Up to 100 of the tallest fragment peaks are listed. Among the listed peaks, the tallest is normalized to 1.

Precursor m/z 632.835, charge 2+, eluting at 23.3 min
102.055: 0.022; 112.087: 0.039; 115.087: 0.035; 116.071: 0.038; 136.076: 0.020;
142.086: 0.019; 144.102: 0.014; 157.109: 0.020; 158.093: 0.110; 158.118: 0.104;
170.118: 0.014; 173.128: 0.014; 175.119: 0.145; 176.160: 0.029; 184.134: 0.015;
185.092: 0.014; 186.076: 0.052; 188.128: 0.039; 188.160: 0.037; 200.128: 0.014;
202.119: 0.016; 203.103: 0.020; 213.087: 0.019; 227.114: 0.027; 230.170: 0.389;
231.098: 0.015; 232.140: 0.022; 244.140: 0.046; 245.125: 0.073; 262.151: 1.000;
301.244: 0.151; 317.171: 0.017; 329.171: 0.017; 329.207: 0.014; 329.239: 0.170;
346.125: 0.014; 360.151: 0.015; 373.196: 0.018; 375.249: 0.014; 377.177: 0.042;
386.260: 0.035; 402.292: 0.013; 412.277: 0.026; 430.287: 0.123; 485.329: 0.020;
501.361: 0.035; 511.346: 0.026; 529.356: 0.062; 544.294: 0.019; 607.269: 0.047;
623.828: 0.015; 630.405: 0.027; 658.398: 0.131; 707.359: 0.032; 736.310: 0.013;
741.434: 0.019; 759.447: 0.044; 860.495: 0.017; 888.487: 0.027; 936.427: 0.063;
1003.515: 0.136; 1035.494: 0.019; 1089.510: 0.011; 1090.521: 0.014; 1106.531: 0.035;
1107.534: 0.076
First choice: (+229.16)-VTVETEDSR
How sure: high, 99%
Calculated mass: 1263.6510 Da
Backbone bonds with an ion: 8 of 8
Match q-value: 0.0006
Protein: Myosin-3 (Myh3, P13541)
Residues: 60-68
Taxon: Mus musculus
Order not fixed by the main ion series: none
Explained peaks: 175.12 [y1]; 262.15 [y2]; 377.18 [y3]; 607.27 [y5]; 736.31 [y6]; 936.43 [y8]; 329.24 [b1]; 430.29 [b2]; 529.36 [b3]; 658.40 [b4]; 759.45 [b5]; 888.49 [b6]; 1003.52 [b7]; 157.11 [y1-H2O]; 158.09 [y1-NH3]; 244.14 [y2-H2O]; 245.13 [y2-NH3]; 360.15 [y3-NH3]; 412.28 [b2-H2O]; 511.35 [b3-H2O]; 741.43 [b5-H2O]; 301.24 [a1]; 402.29 [a2]; 501.36 [a3]; 630.41 [a4]; 860.50 [a6]; 623.83 [precursor-H2O^2]; 203.10 [int ET-CO]; 213.09 [int ET-H2O]; 231.10 [int ET]; 346.13 [int TED]; 102.06 [imm. E]; 112.09 [imm. R-NH3]; 230.17 [tag ion]

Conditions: Sample source (organism): Mus musculus. The sample: strain: C57BL/6 background; material: tibialis anterior muscle; health: mixed: healthy and Duchenne muscular dystrophy models; multiplexed genotypes: wild type, mdx, mdx52 (3 mice each); fraction: IEF fraction 24. Protease: trypsin. Mass spectrometer Q Exactive, fragmentation HCD.